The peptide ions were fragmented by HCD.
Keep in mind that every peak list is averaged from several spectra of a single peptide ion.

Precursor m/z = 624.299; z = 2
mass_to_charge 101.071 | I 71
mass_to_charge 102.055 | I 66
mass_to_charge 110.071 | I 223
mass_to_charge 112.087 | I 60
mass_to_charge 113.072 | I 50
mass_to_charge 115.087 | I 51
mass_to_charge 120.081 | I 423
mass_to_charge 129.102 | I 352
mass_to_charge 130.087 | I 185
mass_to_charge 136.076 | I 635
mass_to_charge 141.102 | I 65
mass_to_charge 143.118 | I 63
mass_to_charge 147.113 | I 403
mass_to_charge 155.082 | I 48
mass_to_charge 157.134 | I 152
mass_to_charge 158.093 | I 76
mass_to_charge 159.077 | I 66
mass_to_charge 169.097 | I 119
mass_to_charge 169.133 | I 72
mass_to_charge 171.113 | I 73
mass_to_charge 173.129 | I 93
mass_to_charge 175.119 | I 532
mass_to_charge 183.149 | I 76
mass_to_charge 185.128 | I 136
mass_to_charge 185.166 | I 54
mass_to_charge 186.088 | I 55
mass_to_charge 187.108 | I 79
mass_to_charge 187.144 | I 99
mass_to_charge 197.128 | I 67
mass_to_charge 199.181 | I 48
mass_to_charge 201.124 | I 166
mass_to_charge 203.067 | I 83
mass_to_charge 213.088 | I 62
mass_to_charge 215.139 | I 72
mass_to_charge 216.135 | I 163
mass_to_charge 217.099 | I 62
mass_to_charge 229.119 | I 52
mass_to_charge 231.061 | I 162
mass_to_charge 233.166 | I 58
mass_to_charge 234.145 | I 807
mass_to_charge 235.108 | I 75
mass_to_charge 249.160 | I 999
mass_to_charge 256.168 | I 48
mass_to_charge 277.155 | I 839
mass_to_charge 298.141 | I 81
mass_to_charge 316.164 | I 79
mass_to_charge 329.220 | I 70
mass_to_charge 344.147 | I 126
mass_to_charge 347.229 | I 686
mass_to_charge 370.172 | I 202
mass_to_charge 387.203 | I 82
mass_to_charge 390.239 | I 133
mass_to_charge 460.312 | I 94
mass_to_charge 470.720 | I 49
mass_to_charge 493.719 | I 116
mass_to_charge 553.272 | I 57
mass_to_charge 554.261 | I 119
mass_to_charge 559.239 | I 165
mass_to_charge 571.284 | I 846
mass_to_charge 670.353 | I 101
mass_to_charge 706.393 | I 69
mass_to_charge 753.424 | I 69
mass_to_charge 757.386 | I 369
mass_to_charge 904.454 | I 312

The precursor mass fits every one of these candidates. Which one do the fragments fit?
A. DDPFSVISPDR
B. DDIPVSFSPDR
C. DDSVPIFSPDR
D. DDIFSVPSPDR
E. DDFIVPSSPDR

Choice D, DDIFSVPSPDR. How many b and y ions does each candidate match? 3 for A, 5 for B, 3 for C, 8 for D and 4 for E.

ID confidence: near certain
Peak identities: Imm-R-NH3 = 112.09, Imm-F = 120.08, y1-NH3 = 158.09, y1 = 175.12, a2 = 203.07, b2 = 231.06, b3 = 344.15, y3-NH3 = 370.17, y3 = 387.20, y5-H2O = 553.27, y5-NH3 = 554.26, y5 = 571.28, y6 = 670.35, y7 = 757.39, y8 = 904.45